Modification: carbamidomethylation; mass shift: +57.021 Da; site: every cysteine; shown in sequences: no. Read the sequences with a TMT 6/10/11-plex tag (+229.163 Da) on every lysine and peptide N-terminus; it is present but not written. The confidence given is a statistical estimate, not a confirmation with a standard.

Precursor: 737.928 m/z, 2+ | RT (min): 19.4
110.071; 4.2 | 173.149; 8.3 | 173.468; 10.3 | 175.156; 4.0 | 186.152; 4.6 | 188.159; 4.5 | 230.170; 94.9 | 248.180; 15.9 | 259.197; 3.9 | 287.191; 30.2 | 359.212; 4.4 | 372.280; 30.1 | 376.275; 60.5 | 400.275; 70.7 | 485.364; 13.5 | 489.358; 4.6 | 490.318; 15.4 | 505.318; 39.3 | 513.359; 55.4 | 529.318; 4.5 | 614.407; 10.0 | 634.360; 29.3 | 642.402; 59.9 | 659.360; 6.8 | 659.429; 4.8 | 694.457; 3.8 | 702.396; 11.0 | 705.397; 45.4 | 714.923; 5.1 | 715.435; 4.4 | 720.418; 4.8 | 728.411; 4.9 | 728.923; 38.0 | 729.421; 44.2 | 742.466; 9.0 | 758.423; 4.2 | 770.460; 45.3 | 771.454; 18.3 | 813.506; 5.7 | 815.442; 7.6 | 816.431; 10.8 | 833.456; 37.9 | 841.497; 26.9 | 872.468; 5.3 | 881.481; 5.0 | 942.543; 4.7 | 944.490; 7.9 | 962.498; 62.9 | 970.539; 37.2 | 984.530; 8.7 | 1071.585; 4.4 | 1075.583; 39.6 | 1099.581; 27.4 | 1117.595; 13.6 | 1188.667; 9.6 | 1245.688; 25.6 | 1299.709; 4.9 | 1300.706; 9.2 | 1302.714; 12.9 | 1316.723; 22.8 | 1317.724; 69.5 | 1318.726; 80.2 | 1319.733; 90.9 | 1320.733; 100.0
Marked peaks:
| m/z | ion |
|---|---|
| 376.275 | y1 +K |
| 505.318 | y2 +E |
| 634.360 | y3 +E |
| 705.397 | y4 +A |
| 833.456 | y5 +Q |
| 962.498 | y6 +E |
| 1075.583 | y7 +I |
| 1188.667 | y8 +L |
| 287.191 | b1 +G |
| 400.275 | b2 +L |
| 513.359 | b3 +I |
| 642.402 | b4 +E |
| 770.460 | b5 +Q |
| 841.497 | b6 +A |
| 970.539 | b7 +E |
| 1099.581 | b8 +E |
| 815.442 | y5-H2O |
| 816.431 | y5-NH3 |
| 944.490 | y6-H2O |
| 259.197 | a1 |
| 372.280 | a2 |
| 485.364 | a3 |
| 614.407 | a4 |
| 742.466 | a5 |
| 813.506 | a6 |
| 942.543 | a7 |
| 1071.585 | a8 |
| 728.923 | precursor-H2O++ |
| 729.421 | precursor-NH3++ |
| 230.170 | tag ion |
Proposed sequence: GLIEQAEEK, probability 0.99
Mods: only the fixed ones
Chemical formula: C59[13C]8H113N13[15N]2O21
Calculated mass: 1473.8445 Da
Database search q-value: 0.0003
Source protein: Uncharacterized protein (CTHT_0048350, G0SAZ6)
Residues: 161-169
Organism: Chaetomium thermophilum
Stretches of unproven order: none

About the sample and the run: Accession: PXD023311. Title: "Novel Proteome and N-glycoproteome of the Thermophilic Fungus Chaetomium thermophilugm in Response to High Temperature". Taxon: Thermochaetoides thermophila. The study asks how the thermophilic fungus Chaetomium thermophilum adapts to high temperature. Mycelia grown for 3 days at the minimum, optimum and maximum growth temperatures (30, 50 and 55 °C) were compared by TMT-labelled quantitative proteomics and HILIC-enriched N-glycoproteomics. The digest was prepared with trypsin. Fragmentation: HCD; instrument: Q Exactive Plus.